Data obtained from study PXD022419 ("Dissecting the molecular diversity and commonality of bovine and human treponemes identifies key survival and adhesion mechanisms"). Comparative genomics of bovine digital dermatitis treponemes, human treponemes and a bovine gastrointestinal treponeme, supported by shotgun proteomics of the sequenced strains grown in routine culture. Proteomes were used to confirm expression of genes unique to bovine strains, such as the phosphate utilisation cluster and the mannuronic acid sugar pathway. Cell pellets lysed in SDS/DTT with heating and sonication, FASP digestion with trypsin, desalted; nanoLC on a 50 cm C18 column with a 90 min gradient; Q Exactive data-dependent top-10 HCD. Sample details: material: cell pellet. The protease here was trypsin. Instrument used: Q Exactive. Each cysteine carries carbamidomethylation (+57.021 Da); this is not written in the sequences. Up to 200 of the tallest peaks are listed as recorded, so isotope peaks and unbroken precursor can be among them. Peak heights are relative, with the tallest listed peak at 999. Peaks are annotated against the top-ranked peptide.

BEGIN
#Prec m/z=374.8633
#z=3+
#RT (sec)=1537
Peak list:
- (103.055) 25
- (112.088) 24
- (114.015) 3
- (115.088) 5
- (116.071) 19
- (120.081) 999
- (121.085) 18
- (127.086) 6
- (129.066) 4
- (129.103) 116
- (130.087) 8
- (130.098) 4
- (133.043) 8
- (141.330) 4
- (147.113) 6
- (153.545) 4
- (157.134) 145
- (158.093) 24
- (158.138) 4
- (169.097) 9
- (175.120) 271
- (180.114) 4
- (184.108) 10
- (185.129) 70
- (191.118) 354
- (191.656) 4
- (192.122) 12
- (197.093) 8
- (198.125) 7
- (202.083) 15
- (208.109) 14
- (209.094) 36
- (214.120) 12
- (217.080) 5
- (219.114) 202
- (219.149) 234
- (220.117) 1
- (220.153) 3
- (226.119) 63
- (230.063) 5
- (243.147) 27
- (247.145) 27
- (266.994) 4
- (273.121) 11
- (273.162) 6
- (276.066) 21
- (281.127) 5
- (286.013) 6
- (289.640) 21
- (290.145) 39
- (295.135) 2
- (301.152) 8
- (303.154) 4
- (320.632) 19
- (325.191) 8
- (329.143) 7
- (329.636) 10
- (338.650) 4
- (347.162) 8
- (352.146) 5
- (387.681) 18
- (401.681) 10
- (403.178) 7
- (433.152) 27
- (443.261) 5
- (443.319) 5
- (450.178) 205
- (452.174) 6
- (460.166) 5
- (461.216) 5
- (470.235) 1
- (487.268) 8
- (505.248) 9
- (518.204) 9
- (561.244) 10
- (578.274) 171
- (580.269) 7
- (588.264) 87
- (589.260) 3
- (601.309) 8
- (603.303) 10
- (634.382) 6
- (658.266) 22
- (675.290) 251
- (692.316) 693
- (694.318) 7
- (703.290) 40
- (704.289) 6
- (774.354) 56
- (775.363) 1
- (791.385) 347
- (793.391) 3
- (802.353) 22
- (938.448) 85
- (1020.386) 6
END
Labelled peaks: y1 175.120; y2 290.145; y3 450.178; y4 578.274; y4++ 289.640; y5 692.316; y6 791.385; y7 938.448; y8++ 505.248; b2 185.129; y1-NH3 158.093; y2-NH3 273.121; y3-NH3 433.152; y3-NH3++ 217.080; y4-NH3 561.244; y4-NH3++ 281.127; y5-NH3 675.290; y6-NH3 774.354; y6-NH3++ 387.681; y7-NH3++ 461.216; a2 157.134; int AF-CO 191.118; int VN 214.120; int AF 219.114; int FV-CO 219.149; int NK 243.147; int FV 247.145; int CD 276.066; int NKC 403.178; int NKCD 518.204; imm(R-NH3) 112.088; imm(F) 120.081; imm(C(cam)) 133.043; imm(F) isotope 121.085; a2 isotope 158.138; int AF-CO isotope 192.122; int AF isotope 220.117; int FV-CO isotope 220.153; y6-NH3 isotope 775.363
Putative peptide: IAFVNKCDR
Probability correct: 0.99
PTMs: only the fixed ones
Chemical formula: C48H79N15O14S
Precursor mass error: +2.6 ppm
Explained intensity: 86%
Measured neutral mass: 1121.568 Da
Stretches of unproven order: none